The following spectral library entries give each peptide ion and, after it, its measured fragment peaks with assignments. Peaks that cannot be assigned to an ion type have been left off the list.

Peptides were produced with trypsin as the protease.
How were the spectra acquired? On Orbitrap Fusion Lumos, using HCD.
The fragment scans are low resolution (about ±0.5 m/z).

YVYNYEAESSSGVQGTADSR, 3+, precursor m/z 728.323
{1351.66, 7} y14
{1333.61, 9} b12-H2O+i
{1332.61, 10} b12-H2O
{1188.54, 5} b10-H2O
{1151.60, 8} y12
{1064.57, 8} y11
{1032.50, 11} b8
{1015.46, 5} b8-NH3
{978.42, 10} y10+i
{977.52, 14} y10
{904.46, 6} b7+i
{903.43, 10} b7
{891.43, 8} y9+i
{890.47, 33} y9
{834.45, 7} y8+i
{833.50, 20} y8
{832.39, 8} b6
{735.38, 35} y7+i
{734.41, 83} y7
{718.37, 11} y7-NH3+i
{717.36, 26} y7-NH3
{716.39, 14} y7-H2O or b13-H2O²⁺
{703.43, 10} b5
{686.38, 5} b5-NH3
{647.25, 5} b11²⁺
{607.33, 36} y6+i
{606.35, 100} y6
{588.41, 9} y6-H2O
{549.35, 16} y5
{540.33, 11} b4
{448.25, 16} y4
{426.26, 6} b3
{377.20, 14} y3
{367.89, 9} y7²⁺
{262.15, 54} y2
{235.21, 39} a2
{175.21, 7} y1
Estimated probability: 99%

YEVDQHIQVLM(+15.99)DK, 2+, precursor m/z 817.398
{1113.65, 32} b9+i
{1112.58, 43} b9
{1013.47, 40} b8
{999.56, 53} y8
{885.47, 45} b7
{862.57, 42} y7
{808.62, 39} precursor-H2O²⁺
{772.28, 64} b6
{750.56, 42} y6+i
{749.52, 69} y6
{671.52, 96} y11²⁺
{621.57, 58} y5 or y10²⁺
{522.33, 60} y4
{409.26, 49} y3
{293.15, 100} b2
{265.18, 58} a2
{262.20, 58} y2
Estimated probability: 99%

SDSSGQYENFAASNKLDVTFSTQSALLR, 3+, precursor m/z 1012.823
{1451.89, 28} y13+i
{1450.85, 25} y13
{1338.79, 34} y12+i
{1337.76, 53} y12
{1331.00, 46} y24²⁺
{1302.61, 20} y23²⁺
{1238.53, 100} y22²⁺
{1223.74, 24} y11+i
{1222.77, 36} y11
{1156.90, 63} y21²⁺
{1147.78, 12} y21-H2O²⁺
{1124.65, 55} y10+i
{1123.67, 69} y10
{1092.03, 24} y20²⁺
{1035.40, 27} y19²⁺
{1023.60, 31} y9+i
{1022.70, 42} y9
{961.47, 17} y18²⁺
{926.40, 21} y17²⁺
{890.66, 28} y16²⁺
{876.56, 34} y8+i
{875.52, 70} y8
{847.24, 14} y15²⁺
{789.60, 18} y7+i
{788.52, 33} y7
{728.57, 13} y20³⁺
{725.38, 14} b7
{687.43, 19} y6
{562.28, 21} b6
{559.36, 24} y5
{544.30, 26} b6-H2O
{472.32, 17} y4
{416.22, 13} b5-H2O
{290.16, 13} b3
{272.13, 16} b3-H2O
{203.07, 26} b2
{175.16, 28} y1
Estimated probability: 99%